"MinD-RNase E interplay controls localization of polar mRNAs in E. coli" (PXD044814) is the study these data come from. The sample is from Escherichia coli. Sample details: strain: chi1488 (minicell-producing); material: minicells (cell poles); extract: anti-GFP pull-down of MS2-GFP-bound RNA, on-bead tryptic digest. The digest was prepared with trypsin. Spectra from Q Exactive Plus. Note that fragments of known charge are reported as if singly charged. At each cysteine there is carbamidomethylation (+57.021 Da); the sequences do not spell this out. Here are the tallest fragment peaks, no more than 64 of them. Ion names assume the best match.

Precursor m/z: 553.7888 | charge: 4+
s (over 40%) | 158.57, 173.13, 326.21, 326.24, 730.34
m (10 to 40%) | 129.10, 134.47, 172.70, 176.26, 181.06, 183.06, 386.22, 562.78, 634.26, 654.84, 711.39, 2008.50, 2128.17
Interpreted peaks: 562.78 = y9++, 654.84 = y11++, 711.39 = y12++
Proposed sequence: M(+15.99)YGLPAAAIAIWHSAKPENR (60%) or anything else (40%)